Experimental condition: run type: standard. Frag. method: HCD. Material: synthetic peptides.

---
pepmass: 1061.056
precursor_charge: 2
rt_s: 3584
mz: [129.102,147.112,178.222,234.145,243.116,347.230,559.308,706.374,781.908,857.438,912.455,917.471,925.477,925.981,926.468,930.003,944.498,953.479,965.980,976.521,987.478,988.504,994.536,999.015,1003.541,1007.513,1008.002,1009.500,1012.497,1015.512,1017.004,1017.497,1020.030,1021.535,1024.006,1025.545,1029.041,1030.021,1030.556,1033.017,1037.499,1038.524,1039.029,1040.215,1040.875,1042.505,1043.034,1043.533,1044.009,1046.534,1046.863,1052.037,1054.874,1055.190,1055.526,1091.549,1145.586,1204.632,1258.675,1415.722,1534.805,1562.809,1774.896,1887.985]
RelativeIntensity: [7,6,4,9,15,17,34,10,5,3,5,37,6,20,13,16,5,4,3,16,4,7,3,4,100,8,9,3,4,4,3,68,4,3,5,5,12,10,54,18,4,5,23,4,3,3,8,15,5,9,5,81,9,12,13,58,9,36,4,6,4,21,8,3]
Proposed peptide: DFPRSFLLDLPNFPDLSK
Reliability: 99%
Other contenders: -
Mods: none | Chemical formula: C100H149N23O28 | Monoisotopic mass: 2120.0942 Da | Backbone bonds with an ion: 11 of 17 | Measured neutral mass: 2120.097 Da | Stretches of unproven order: P3-L7, P11-N12, P14-D15
Peaks accounted for: y(1) = 147.112, y(2) = 234.145, y(3) = 347.230, y(5) = 559.308, y(6) = 706.374, y(8) = 917.471, y(9) = 1030.556, y(10) = 1145.586, y(11) = 1258.675, y(16)^2+ = 930.003, y(17)^2+ = 1003.541, b(8) = 976.521, b(9) = 1091.549, b(10) = 1204.632, b(12) = 1415.722, b(13) = 1562.809, b(13)^2+ = 781.908, b(15) = 1774.896, b(16) = 1887.985, b(16)^2+ = 944.498, y(1)-18 = 129.102, y(17)-18^2+ = 994.536, a(13) = 1534.805, precursor-18^2+ = 1052.037